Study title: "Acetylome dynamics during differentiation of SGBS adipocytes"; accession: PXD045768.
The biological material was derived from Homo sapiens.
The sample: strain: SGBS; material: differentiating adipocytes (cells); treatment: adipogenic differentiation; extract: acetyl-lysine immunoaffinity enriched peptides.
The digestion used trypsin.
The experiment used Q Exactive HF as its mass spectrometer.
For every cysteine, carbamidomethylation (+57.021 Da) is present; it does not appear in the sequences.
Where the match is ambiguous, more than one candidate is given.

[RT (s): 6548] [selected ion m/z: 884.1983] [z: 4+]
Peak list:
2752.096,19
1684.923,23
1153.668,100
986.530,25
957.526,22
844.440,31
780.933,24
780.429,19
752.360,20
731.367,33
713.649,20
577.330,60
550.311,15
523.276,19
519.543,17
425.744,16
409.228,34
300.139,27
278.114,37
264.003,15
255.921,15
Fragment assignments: y3 +PHR = 409.228, y4 +N = 523.276, y6 +AH = 731.367, y7 +L = 844.440, y8 +L = 957.526, y10 +PV = 1153.668, y10++ = 577.330, y14++ = 780.429, y18++ = 986.530, b2 +YN = 278.114, b6 = 752.360, internal PMA = 300.139, y14++ 13C = 780.933
Matches: {"YNLDVFQYELYNPMALYGSVPVLLAHNPHR": 0.90}
Calculated mass: 3532.7602 Da
Mass error: +1.1 ppm
Cleavages seen: 10 of 29
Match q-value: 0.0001
Species: Homo sapiens
Residues the ladder does not order: Y1-N2, L3-F6, Q7-N12, P13-L16, Y17-V20, P21-V22, A25-H26, P28-R30